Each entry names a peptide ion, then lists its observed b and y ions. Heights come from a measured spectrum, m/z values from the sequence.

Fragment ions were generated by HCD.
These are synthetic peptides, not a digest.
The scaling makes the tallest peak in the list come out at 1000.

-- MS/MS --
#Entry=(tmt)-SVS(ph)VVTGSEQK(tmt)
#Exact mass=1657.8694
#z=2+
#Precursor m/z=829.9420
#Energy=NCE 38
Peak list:
317.202  970 "b1" / 376.276  1000 "y1" / 416.271  530 "b2" / 504.334  480 "y2" / 633.377  230 "y3" / 720.409  190 "y4" / 777.430  530 "y5" / 878.478  730 "y6" / 977.547  400 "y7" / 1076.615  150 "y8"

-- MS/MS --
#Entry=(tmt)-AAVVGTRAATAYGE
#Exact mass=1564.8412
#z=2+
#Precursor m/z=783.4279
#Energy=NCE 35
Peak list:
148.060  140 "y1" / 205.082  190 "y2" / 301.207  870 "b1" / 368.145  230 "y3" / 372.244  980 "b2" / 439.182  50 "y4" / 442.779  350 "b7^2" / 471.313  1000 "b3" / 478.298  130 "b8^2" / 513.817  180 "b9^2" /
564.340  310 "b10^2" / 570.381  590 "b4" / 599.859  540 "b11^2" / 627.403  180 "b5" / 681.391  600 "b12^2" / 709.901  550 "b13^2" / 728.450  160 "b6" / 838.405  80 "y8" / 996.474  360 "y10" / 1026.626  50 "b9" /
1095.543  380 "y11" / 1127.673  40 "b10" / 1194.611  290 "y12" / 1198.711  60 "b11" / 1265.648  330 "y13"

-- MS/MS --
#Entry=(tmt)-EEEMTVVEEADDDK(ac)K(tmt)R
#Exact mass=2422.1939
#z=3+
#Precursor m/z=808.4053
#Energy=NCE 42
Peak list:
175.119  580 "y1" / 266.692  30 "y2^2" / 351.745  530 "y3^2" / 359.213  540 "b1" / 409.258  340 "y4^2" / 466.772  310 "y5^2" / 488.255  450 "b2" / 532.377  40 "y2" / 559.804  110 "y7^2" / 617.298  1000 "b3" /
624.325  90 "y8^2" / 702.482  290 "y3" / 738.381  70 "y10^2" / 748.339  600 "b4" / 817.509  170 "y4" / 849.386  750 "b5" / 932.536  140 "y5" / 948.455  280 "b6" / 1047.523  140 "b7" / 1118.600  90 "y7" /
1176.566  90 "b8" / 1247.643  60 "y8" / 1376.686  90 "y9" / 1475.754  70 "y10"

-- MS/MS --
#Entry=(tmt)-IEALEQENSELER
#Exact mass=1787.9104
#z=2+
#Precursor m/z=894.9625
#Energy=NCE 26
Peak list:
175.119  920 "y1" / 304.162  90 "y2" / 343.254  1000 "b1" / 417.246  420 "y3" / 472.297  870 "b2" / 543.334  520 "b3" / 546.288  50 "y4" / 633.320  130 "y5" / 656.418  550 "b4" / 747.363  490 "y6" /
785.461  740 "b5" / 876.406  180 "y7" / 913.519  280 "b6" / 1004.464  540 "y8" / 1042.562  510 "b7" / 1133.507  430 "y9" / 1156.605  190 "b8" / 1243.637  70 "b9" / 1246.591  330 "y10" / 1317.628  640 "y11" /
1372.679  360 "b10" / 1446.671  780 "y12" / 1485.763  90 "b11" / 1614.806  360 "b12"